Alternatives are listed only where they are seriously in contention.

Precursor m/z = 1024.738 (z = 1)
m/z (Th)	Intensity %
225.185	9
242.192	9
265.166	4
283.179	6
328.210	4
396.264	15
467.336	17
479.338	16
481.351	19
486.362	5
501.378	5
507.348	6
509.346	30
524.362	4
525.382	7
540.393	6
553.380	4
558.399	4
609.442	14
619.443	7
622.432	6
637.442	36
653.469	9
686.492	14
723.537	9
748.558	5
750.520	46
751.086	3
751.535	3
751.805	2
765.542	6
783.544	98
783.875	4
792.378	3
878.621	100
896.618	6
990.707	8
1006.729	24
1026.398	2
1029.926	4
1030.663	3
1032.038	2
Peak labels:
ion	m/z
y4	501.378
y5	558.399
y6	686.492
y7	783.544
y8	896.618
b2	242.192
b4	467.336
b5	524.362
b6	637.442
b7	750.520
b8	878.621
b6-H2O	619.443
a6	609.442
prec-H2O	1006.729
int PKG	283.179
int LPKG	396.264
int PKGIL	509.346
b7+i	751.535
Sequence: KLPKGILKK [very strong]
Modified residues: none; Molecular formula: C49H93N13O10; Bonds covered: 8 of 8; Species: Homo sapiens; Neutral mass: 1023.731 Da; Order not fixed by the main ion series: none

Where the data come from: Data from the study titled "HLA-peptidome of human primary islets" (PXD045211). The sample was sourced from Homo sapiens. The sample: material: pancreatic islets; clinical group: non-diabetic donor; treatment: none (untreated); extract: HLA class I-bound peptides (W6/32 immunoprecipitation). Prep note: protease digestion skipped. The instrument used was timsTOF SCP.